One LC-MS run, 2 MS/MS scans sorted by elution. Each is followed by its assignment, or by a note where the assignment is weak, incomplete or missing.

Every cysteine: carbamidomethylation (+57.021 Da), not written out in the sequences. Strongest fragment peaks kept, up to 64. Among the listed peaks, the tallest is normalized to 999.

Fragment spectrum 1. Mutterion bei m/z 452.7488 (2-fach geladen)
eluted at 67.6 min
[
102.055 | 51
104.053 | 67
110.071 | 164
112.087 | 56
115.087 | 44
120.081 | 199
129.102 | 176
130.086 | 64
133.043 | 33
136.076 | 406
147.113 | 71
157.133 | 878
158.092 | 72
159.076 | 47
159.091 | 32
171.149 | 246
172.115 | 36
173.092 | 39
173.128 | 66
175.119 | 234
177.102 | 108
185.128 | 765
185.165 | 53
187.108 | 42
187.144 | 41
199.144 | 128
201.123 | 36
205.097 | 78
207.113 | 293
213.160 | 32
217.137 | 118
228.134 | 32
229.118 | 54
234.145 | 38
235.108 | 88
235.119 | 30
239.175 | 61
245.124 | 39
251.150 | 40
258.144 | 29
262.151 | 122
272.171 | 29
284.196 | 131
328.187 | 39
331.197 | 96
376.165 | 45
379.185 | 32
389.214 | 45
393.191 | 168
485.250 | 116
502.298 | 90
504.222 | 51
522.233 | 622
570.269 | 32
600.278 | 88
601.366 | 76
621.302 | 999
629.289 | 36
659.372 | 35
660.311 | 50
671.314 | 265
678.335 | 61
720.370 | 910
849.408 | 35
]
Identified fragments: no assignments
Rank 1: unknown

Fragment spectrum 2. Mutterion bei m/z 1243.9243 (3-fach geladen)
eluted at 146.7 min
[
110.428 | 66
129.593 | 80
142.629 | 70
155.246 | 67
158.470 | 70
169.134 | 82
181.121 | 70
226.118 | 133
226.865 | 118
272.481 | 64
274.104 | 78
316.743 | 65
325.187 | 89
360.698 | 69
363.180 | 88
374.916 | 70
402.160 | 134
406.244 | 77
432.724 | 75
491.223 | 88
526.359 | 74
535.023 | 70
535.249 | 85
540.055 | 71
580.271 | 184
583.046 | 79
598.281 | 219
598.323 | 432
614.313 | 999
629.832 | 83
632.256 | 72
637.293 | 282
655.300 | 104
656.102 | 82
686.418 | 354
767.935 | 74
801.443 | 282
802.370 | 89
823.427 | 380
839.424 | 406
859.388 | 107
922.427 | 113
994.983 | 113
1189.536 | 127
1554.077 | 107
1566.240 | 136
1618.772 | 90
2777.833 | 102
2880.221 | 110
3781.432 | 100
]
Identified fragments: no assignments
Rank 1: not identified

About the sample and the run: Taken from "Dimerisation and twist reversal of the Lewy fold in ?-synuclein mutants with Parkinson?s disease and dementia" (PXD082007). The sample comes from Homo sapiens. The sample: material: brain; extract: sarkosyl-insoluble fraction; clinical group: Parkinson's disease; method: label-free LC-MS/MS, Q Exactive Plus. The peptides result from digestion with trypsin. Note that fragmentation was by HCD.